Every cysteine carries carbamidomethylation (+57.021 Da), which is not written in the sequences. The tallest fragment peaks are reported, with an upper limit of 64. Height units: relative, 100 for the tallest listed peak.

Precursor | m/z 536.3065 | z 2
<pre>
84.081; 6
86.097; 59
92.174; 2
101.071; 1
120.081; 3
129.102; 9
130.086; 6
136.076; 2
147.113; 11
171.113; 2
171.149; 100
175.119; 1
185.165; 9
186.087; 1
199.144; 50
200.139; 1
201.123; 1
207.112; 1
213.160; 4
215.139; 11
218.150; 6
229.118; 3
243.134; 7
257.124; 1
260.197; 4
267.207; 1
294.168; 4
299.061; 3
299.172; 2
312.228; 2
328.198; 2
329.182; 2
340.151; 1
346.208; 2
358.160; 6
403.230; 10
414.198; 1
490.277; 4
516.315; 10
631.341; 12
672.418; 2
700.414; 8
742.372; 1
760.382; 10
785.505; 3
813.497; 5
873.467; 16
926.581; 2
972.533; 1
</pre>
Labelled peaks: {"y1 +K": 147.113, "y2 +A": 218.150, "y3 +Q": 346.208, "y4 +G": 403.230, "y5 +L": 516.315, "y6 +D": 631.341, "y7 +E": 760.382, "y8 +L": 873.467, "y9 +V": 972.533, "b2 +VV": 199.144, "b3 +L": 312.228, "y1-H2O": 129.102, "y1-NH3": 130.086, "y2-H2O": 200.139, "y2-NH3": 201.123, "y3-H2O": 328.198, "y3-NH3": 329.182, "y7-H2O": 742.372, "a2": 171.149, "internal LG": 171.113, "internal VL-CO": 185.165, "internal GQ": 186.087, "internal VL": 213.160, "internal LE-CO": 215.139, "internal DL": 229.118, "internal LE": 243.134, "internal GQA": 257.124, "internal LGQ": 299.172, "internal LED-H2O": 340.151, "internal LED": 358.160, "internal DLGQ": 414.198, "imm(K-NH3)": 84.081, "imm(L/I)": 86.097, "imm(Q)": 101.071}
Proposed peptide: VVLEDLGQAK
Probability: 0.99
Formula: C47H82N12O16
Monoisotopic mass: 1070.5972 Da
Precursor error: +1.2 ppm
From protein: Chaperonin GroEL (groL1, B6ENX0)
Measured neutral mass: 1070.598 Da

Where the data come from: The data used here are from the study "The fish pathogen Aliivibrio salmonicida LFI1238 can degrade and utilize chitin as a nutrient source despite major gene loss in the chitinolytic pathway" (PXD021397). Species of origin: Aliivibrio salmonicida LFI1238. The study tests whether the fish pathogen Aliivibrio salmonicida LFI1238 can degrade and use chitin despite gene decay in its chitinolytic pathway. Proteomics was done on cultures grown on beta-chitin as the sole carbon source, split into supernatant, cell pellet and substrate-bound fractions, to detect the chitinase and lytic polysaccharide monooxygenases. Sample details: strain: LFI1238; medium: minimal medium with 1% beta-chitin as sole carbon source; time: mid-exponential phase. enzyme=trypsin. The instrument was Q Exactive, and the fragmentation method was HCD.